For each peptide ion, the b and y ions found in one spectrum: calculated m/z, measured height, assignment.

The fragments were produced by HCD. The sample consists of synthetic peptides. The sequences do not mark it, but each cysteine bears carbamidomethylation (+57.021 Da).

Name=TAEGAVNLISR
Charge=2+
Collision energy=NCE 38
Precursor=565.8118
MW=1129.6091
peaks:
[173.092,100] (b2)
[175.119,20] (y1)
[262.151,27] (y2)
[301.685,1] (y5^2+)
[302.135,7] (b3)
[351.219,1] (y6^2+)
[359.156,4] (b4)
[375.235,23] (y3)
[386.737,1] (y7^2+)
[430.193,3] (b5)
[488.319,17] (y4)
[515.288,1] (y10^2+)
[529.262,1] (b6)
[602.362,43] (y5)
[643.305,1] (b7)
[701.430,29] (y6)
[772.468,12] (y7)
[829.489,58] (y8)
[958.532,44] (y9)
[1029.569,4] (y10)
//

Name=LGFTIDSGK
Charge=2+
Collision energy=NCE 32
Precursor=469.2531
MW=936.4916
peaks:
[147.113,5] (y1)
[171.113,28] (b2)
[204.134,9] (y2)
[260.142,1] (y5^2+)
[291.166,48] (y3)
[310.666,1] (y6^2+)
[318.181,5] (b3)
[384.200,6] (y7^2+)
[406.193,43] (y4)
[419.229,4] (b4)
[519.277,44] (y5)
[620.325,75] (y6)
[647.340,1] (b6)
[767.393,41] (y7)
[791.393,1] (b8)
[824.415,100] (y8)
//

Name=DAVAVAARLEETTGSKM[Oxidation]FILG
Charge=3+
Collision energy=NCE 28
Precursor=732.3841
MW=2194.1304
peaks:
[187.071,60] (b2)
[189.123,100] (y2)
[286.140,78] (b3)
[357.177,75] (b4)
[456.245,27] (b5)
[527.282,25] (b6)
[563.299,7] (b11^2+)
[598.320,8] (b7)
[613.822,5] (b12^2+)
[721.366,7] (y13^2+)
[754.421,11] (b8)
[800.420,8] (b16^2+)
[834.935,11] (y15^2+)
[868.460,24] (y8)
[870.453,25] (y16^2+)
[873.938,15] (b17^2+)
[919.988,25] (y17^2+)
[947.472,39] (b18^2+)
[955.506,39] (y18^2+)
[996.547,23] (b10)
[1004.014,34] (b19^2+)
[1005.040,63] (y19^2+)
[1125.590,12] (b11)
[1226.638,6] (b12)
[1327.685,7] (b13)
//

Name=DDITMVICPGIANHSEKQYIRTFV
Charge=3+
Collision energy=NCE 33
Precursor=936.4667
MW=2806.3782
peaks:
[231.061,16] (b2)
[344.145,18] (b3)
[445.193,37] (b4)
[522.303,10] (y4)
[576.233,8] (b5)
[635.388,5] (y5)
[675.302,7] (b6)
[761.394,8] (y12^2+)
[796.913,10] (y13^2+)
[798.451,11] (y6)
[881.965,15] (y15^2+)
[926.509,16] (y7)
[930.492,100] (y16^2+)
[1010.507,57] (y17^2+)
[1054.604,12] (y8)
[1067.049,32] (y18^2+)
[1116.583,16] (y19^2+)
[1183.647,7] (y9)
[1232.627,7] (y21^2+)
[1270.679,19] (y10)
[1407.738,9] (y11)
//

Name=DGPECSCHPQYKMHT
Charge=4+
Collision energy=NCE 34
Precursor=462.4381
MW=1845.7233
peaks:
[120.066,56] (y1)
[129.066,51] (y2^2+)
[173.056,36] (b2)
[257.124,44] (y2)
[258.634,2] (y4^2+)
[270.108,11] (b3)
[347.836,2] (y8^3+)
[388.165,18] (y3)
[430.190,9] (y10^3+)
[452.721,100] (y7^2+)
[483.534,22] (y11^3+)
[487.196,5] (b12^3+)
[516.260,12] (y4)
[558.899,28] (y13^3+)
[601.266,19] (y9^2+)
[644.782,63] (y10^2+)
[646.214,5] (b6)
[679.323,14] (y5)
[724.797,18] (y11^2+)
[730.290,12] (b12^2+)
[789.318,15] (y12^2+)
[807.382,5] (y6)
[904.435,25] (y7)
//

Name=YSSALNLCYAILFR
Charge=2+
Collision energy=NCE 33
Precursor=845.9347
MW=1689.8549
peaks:
[175.119,24] (y1)
[251.103,22] (b2)
[322.187,21] (y2)
[338.135,11] (b3)
[409.172,12] (b4)
[435.271,31] (y3)
[522.256,6] (b5)
[548.355,16] (y4)
[619.393,26] (y5)
[636.299,6] (b6)
[782.456,38] (y6)
[942.487,100] (y7)
[1055.571,53] (y8)
[1169.614,97] (y9)
[1282.698,38] (y10)
[1353.735,14] (y11)
[1440.767,10] (y12)
//

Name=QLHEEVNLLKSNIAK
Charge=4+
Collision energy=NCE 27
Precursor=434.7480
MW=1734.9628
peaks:
[147.113,67] (y1)
[218.150,39] (y2)
[296.196,12] (y8^3+)
[319.151,7] (b5^2+)
[330.706,30] (y6^2+)
[331.234,7] (y3)
[379.209,7] (b3)
[387.248,79] (y7^2+)
[443.790,66] (y8^2+)
[445.277,7] (y4)
[498.947,28] (y13^3+)
[500.811,83] (y9^2+)
[508.251,10] (b4)
[532.309,100] (y5)
[536.642,25] (y14^3+)
[614.867,18] (y11^2+)
[637.294,17] (b5)
[660.404,95] (y6)
[679.388,22] (y12^2+)
[736.362,12] (b6)
[773.488,41] (y7)
[850.405,13] (b7)
//

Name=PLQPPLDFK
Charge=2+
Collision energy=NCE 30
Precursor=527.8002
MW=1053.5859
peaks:
[147.113,17] (y1)
[211.144,46] (b2)
[294.181,33] (y2)
[310.176,5] (y5^2+)
[339.203,60] (b3)
[358.703,4] (y6^2+)
[409.208,3] (y3)
[522.292,4] (y4)
[619.345,12] (y5)
[716.398,100] (y6)
[761.419,11] (b7)
[844.456,14] (y7)
[957.540,7] (y8)
//

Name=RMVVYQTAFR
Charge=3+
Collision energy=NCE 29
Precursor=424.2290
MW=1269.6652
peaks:
[175.119,19] (y1)
[288.149,10] (b2)
[322.187,12] (y2)
[387.217,49] (b3)
[393.224,23] (y3)
[486.286,100] (b4)
[494.272,52] (y4)
[622.331,23] (y5)
[649.349,31] (b5)
[777.408,3] (b6)
[785.394,4] (y6)
//

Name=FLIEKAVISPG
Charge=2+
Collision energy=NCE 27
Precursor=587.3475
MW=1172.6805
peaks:
[173.092,100] (y2)
[260.124,35] (y3)
[261.160,20] (b2)
[373.208,1] (y4)
[374.244,3] (b3)
[401.247,1] (b7^2+)
[457.271,1] (y9^2+)
[457.789,1] (b8^2+)
[472.277,1] (y5)
[501.305,1] (b9^2+)
[503.286,3] (b4)
[513.813,1] (y10^2+)
[543.314,1] (y6)
[549.832,1] (b10^2+)
[631.381,2] (b5)
[671.409,3] (y7)
[702.419,6] (b6)
[800.451,10] (y8)
[801.487,15] (b7)
[913.535,23] (y9)
[914.571,25] (b8)
[1001.603,35] (b9)
[1026.619,2] (y10)
//